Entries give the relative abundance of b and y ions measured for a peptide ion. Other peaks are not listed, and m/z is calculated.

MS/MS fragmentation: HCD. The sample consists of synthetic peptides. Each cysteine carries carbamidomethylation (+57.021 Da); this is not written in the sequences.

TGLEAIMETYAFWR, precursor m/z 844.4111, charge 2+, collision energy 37
1103.498   100 y8;
1216.582   48 y9;
972.457   41 y7;
1287.619   38 y10;
843.415   35 y6;
175.119   25 y1;
272.160   24 b3;
472.240   20 b5;
159.076   18 b2;
1416.662   16 y11;
742.367   15 y5;
579.304   14 y4;
361.198   12 y2;
401.203   12 b4;
508.267   11 y3;
585.324   2 b6

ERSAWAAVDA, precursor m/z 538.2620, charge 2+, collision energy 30
772.374   100 b7;
205.082   56 y2;
871.442   45 b8;
701.337   40 b6;
386.690   21 b7²⁺;
630.299   12 b5;
351.172   9 b6²⁺;
304.150   8 y3;
986.469   5 b9;
436.225   2 b8²⁺;
444.220   2 b4;
375.187   1 y4

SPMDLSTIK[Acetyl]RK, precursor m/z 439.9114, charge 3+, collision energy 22
567.321   100 y9²⁺;
501.801   28 y8²⁺;
615.847   28 y10²⁺;
185.092   13 b2;
444.287   11 y7²⁺;
147.113   8 y1;
387.745   4 y6²⁺;
431.159   3 b4;
473.319   3 y3;
344.229   1 y5²⁺;
687.451   1 y5;
774.483   1 y6

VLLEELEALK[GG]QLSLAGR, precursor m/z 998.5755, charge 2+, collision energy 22
503.294   100 y5;
744.436   80 y7;
1010.577   77 b9;
986.574   76 y8;
303.178   75 y3;
232.140   74 y2;
897.493   67 b8;
1170.695   65 y10;
416.262   47 y4;
616.378   44 y6;
1493.857   43 b12;
1299.738   39 y11;
1099.658   34 y9;
1252.715   29 b10;
1580.889   28 b13;
1412.822   27 y12;
826.456   24 b7;
892.499   24 y15²⁺;
697.413   22 b6

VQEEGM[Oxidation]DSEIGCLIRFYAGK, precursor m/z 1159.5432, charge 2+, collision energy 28
1184.625   100 y10;
1045.980   91 y18²⁺;
981.458   78 y17²⁺;
916.937   73 y16²⁺;
805.303   66 b7;
741.404   65 y6;
1513.783   59 y13;
228.134   53 b2;
1297.708   49 y11;
275.171   41 y3;
585.303   38 y5;
357.177   31 b3;
967.572   29 y8;
204.134   27 y2;
438.235   27 y4;
1134.462   25 b10;
1057.980   23 b18²⁺;
854.488   21 y7;
486.219   18 b4;
1021.378   18 b9;
757.395   15 y13²⁺;
1086.490   15 b19²⁺;
1426.751   14 y12;
888.426   7 y15²⁺;
1628.810   7 y14;
892.335   6 b8;
147.113   5 y1;
867.395   5 b15²⁺